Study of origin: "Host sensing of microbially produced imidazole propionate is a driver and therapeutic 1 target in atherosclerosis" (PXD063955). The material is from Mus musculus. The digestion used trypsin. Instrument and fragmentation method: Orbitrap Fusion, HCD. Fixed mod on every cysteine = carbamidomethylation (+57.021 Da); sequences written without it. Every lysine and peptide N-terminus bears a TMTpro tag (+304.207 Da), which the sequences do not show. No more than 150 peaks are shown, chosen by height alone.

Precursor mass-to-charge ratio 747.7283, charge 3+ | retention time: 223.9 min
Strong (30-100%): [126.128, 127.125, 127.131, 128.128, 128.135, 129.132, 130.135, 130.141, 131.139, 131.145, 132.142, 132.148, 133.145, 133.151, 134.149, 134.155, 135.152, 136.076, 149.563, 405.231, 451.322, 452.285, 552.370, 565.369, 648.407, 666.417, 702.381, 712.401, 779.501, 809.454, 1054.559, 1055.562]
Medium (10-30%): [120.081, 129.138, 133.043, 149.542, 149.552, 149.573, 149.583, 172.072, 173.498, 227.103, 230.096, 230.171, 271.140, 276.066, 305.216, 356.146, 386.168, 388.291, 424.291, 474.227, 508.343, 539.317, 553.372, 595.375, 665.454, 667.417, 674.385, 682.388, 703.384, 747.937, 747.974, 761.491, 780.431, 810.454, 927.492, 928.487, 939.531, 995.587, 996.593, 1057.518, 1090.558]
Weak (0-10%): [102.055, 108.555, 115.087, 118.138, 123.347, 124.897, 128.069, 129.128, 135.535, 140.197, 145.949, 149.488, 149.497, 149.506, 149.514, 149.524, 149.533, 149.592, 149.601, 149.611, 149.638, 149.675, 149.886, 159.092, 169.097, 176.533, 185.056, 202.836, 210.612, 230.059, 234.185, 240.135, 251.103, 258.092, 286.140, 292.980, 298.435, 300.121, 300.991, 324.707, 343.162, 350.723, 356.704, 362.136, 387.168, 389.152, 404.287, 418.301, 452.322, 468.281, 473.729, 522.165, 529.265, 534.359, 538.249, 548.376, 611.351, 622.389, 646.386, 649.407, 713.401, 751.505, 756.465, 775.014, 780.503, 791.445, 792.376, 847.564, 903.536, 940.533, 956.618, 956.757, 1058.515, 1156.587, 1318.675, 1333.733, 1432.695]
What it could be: {"FITICDYTNPCTK": "probable"}
PTMs: only the fixed ones
Molecular formula: C87[13C]14H159N19[15N]4O29S2
Theoretical neutral mass: 2240.1467 Da
Organism: Mus musculus
Neutral mass: 2240.163 Da
Stretches of unproven order: Y7-T8
Matched peaks:
120.081: F immonium
126.128: reporter
127.125: reporter
127.131: reporter
128.128: reporter
128.135: reporter
129.128: reporter
129.132: reporter
129.138: reporter
130.135: reporter
130.141: reporter
131.139: reporter
131.145: reporter
132.142: reporter
132.148: reporter
133.043: C(cam) immonium
133.145: reporter
133.151: reporter
134.149: reporter
134.155: reporter
135.152: reporter
136.076: Y immonium
230.096: internal PC-CO
258.092: internal PC
276.066: internal CD
305.216: intact tag
356.704: y3^2
389.152: internal ICD
405.231: y4^2
424.291: a1
451.322: y1
452.285: b1
452.322: y1+i
534.359: y2-H2O
552.370: y2
553.372: y2+i
565.369: b2
648.407: b3-H2O
649.407: b3-H2O+i
666.417: b3
667.417: b3+i
712.401: y3
713.401: y3+i
751.505: a4
761.491: b4-H2O
779.501: b4
780.503: b4+i
791.445: y4-H2O
809.454: y4
810.454: y4+i
939.531: b5
940.533: b5+i
1054.559: b6
1055.562: b6+i
1318.675: b8